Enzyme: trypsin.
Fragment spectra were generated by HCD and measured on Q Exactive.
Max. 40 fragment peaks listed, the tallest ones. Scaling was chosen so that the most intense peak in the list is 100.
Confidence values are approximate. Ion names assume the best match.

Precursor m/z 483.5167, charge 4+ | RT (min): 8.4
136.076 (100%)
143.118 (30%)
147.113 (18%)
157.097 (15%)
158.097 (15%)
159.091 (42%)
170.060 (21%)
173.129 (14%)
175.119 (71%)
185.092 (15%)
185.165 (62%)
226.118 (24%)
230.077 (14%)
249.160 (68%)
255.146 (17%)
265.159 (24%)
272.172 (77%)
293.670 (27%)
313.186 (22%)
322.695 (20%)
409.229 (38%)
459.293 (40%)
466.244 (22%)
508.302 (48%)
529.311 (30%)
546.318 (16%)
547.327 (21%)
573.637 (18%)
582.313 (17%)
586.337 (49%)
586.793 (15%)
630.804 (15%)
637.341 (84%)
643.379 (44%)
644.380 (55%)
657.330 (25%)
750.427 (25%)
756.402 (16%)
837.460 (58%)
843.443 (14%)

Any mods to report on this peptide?
No reportable modification.

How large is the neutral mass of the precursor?
1930.038 Da, the result of (m/z minus 1.00728) times 4.

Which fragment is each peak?
y1 175.12, a2 185.17, y2-17 255.15, y2 272.17, y3 409.23, y4 508.30, y14(3+) 573.64, b10-18(2+) 582.31, y5 637.34, y6 750.43, y7 837.46

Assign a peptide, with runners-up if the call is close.
IVNKREEPQSIEVHPR, 99%

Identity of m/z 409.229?
The annotation at m/z 409.229 is y3, which stands for the last 3 residues (HPR), charge 1+.